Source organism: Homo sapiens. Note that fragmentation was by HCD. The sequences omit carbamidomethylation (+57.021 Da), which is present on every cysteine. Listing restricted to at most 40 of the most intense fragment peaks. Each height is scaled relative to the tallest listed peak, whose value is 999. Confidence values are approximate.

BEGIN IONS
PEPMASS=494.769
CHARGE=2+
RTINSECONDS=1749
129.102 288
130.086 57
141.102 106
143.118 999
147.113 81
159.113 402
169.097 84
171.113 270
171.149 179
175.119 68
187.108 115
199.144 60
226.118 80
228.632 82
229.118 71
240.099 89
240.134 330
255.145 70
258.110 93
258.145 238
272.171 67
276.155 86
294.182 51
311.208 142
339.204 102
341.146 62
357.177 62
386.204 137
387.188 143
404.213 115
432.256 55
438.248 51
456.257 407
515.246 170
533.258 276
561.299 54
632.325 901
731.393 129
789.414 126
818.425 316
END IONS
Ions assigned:
* 147.113 = y1
* 276.155 = y2
* 404.213 = y3
* 533.258 = y4
* 632.325 = y5
* 731.393 = y6
* 818.425 = y7
* 171.113 = b2
* 258.145 = b3
* 129.102 = y1-H2O
* 130.086 = y1-NH3
* 386.204 = y3-H2O
* 387.188 = y3-NH3
* 515.246 = y4-H2O
* 240.134 = b3-H2O
* 339.204 = b4-H2O
* 143.118 = a2
* 159.113 = int SV-CO
* 169.097 = int SV-H2O
* 171.149 = int VV-CO
* 187.108 = int SV
* 199.144 = int VV
* 229.118 = int VE
* 240.099 = int EQ-H2O
* 258.110 = int EQ
* 357.177 = int VEQ
Top hit: GLSVVEQEK
ID confidence: 99%
Competing matches: nothing close
Elemental formula: C42H73N11O16
Monoisotopic mass: 987.5237 Da
Bonds covered: 7 of 8
Protein: Gamma-enolase (ENO2, P09104)
Protein's organism: Homo sapiens
Measured neutral mass: 987.523 Da
Order not shown by the fragments: G1-L2